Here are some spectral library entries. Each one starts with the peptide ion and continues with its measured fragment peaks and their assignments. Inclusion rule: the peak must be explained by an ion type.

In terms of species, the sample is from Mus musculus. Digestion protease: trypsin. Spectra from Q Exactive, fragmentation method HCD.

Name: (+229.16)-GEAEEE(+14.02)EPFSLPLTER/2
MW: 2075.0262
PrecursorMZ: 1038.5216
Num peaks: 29
112.09 8 immonium R-NH3
120.08 11 immonium F
158.09 14 y1-NH3
175.12 87 y1
183.15 16 int LP-CO
211.14 15 int LP
213.09 13 int TE-H2O
230.17 100 intact tag
231.10 13 int TE
287.19 25 b1
294.18 9 int PLT-H2O
304.16 7 y2
312.19 9 int PLT
388.18 7 y3-NH3
388.24 30 a2
416.23 59 b2
459.28 11 a3
487.27 36 b3
588.32 14 a4
598.32 18 y5-NH3
615.35 39 y5
616.31 46 b4
717.36 14 a5
745.36 47 b5
815.46 7 y7
888.41 37 b6
989.46 11 a7
1017.45 54 b7
1059.58 40 y9
Certainty: 90%

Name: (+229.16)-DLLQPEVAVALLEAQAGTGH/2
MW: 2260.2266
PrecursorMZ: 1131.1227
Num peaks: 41
101.07 4 immonium Q
102.06 4 immonium E
110.07 71 immonium H
143.12 4 int VA-CO
156.08 88 y1
171.11 5 int VA
195.09 18 y2-H2O
199.11 7 int PE-CO
199.18 5 int LL-CO
200.10 6 int AQ
213.10 43 y2
227.10 25 int PE
227.18 3 int LL
230.17 21 intact tag
242.15 5 int LQ
243.13 6 int LE
314.15 13 y3
326.17 17 int PEV
345.20 85 b1
353.16 7 y4-H2O
371.17 19 y4
397.21 12 int PEVA
424.19 6 y5-H2O
430.29 24 a2
442.20 20 y5
458.28 66 b2
496.28 4 int PEVAV
543.37 11 a3
552.25 4 y6-H2O
553.24 11 y6-NH3
567.31 5 int PEVAVA
571.37 66 b3
641.30 8 y7
671.43 13 a4
699.42 100 b4
925.52 20 b6
1024.59 11 b7
1095.62 11 b8
1194.69 5 b9
1265.73 6 b10
1266.73 7 b10 M+1
Certainty: 99%

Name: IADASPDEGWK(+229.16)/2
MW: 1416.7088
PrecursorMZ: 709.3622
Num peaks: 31
141.07 12 int AS-H2O
157.10 6 int SP-CO
157.13 33 a2
159.08 26 int AS
159.09 6 immonium W
167.08 8 int SP-H2O
185.09 21 int SP
185.13 37 b2
187.07 36 int AD
213.09 42 int PD
230.17 50 intact tag
256.09 28 int DAS-H2O
258.11 16 int ADA
272.16 5 a3
274.10 16 int DAS
282.11 9 int SPD-H2O
284.09 5 int DEG-H2O
300.12 11 int SPD
300.16 56 b3
302.10 6 int DEG
342.13 16 int PDE
345.14 10 int ADAS
376.28 100 y1
480.75 12 y6(2+)
562.36 35 y2
619.38 72 y3
730.41 17 y4-H2O
748.42 42 y4
863.45 26 y5
960.50 51 y6
1047.53 5 y7
Certainty: 99%

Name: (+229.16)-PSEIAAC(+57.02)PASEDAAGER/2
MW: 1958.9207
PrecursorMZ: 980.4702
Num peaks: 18
158.09 8 y1-NH3
175.12 49 y1
187.07 8 int DA
230.17 100 intact tag
414.26 19 b2
500.20 9 int PASED
503.26 82 y5
515.30 25 a3
543.30 80 b3
618.28 17 y6
628.39 8 a4
656.38 41 b4
727.42 42 b5
798.46 27 b6
930.49 6 a7
958.49 20 b7
1002.45 25 y10
1304.55 19 y13
Certainty: 99%